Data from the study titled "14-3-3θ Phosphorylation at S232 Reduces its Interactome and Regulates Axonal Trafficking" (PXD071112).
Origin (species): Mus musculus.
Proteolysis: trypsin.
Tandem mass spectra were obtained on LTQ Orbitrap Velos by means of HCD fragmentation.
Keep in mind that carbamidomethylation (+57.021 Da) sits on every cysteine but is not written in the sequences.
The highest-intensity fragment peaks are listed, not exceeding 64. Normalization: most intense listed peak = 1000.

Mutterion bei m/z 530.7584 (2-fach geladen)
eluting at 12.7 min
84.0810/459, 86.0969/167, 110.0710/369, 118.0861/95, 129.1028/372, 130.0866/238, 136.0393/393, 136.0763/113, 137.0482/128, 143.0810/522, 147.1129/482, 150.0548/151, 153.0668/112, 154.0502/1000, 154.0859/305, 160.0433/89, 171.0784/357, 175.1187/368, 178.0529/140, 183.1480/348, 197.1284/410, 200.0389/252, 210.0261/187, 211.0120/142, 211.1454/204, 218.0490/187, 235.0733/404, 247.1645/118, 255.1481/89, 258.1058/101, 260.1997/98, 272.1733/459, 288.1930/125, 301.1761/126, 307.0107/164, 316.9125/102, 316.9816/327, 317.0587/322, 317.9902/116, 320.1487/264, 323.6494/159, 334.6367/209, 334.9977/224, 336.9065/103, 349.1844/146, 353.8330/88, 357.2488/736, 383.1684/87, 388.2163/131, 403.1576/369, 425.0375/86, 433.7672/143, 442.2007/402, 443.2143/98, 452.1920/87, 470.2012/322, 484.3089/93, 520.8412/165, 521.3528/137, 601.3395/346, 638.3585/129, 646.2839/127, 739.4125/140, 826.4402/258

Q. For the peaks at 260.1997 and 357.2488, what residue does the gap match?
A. Gap of 97.0491 observed, consistent with residue mass 97.0528 for proline (P).

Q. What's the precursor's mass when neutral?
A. 1059.502 Da, calculated as (m/z − 1.00728) × 2.

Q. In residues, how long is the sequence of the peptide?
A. 10 amino acid residues.

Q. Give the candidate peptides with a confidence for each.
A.
#1 SM[Oxidation]STSGHPIK | 99%

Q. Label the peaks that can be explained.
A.
357.2488	y3
147.1129	y1
84.0810	imm. K-17
235.0733	b2
129.1028	y1-18
110.0710	imm. H
826.4402	y8
130.0866	y1-17
86.0969	imm. L/I
739.4125	y7
638.3585	y6
258.1058	b3-64
260.1997	y2

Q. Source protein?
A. Serine/threonine-protein kinase MARK1 (Mark1, Q8VHJ5), residues 554 to 563.

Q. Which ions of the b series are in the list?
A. b2.

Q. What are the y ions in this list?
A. y1, y2, y3, y6, y7 and y8.

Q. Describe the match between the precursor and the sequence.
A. Calculated m/z 530.7582 implies an error of +0.3 ppm.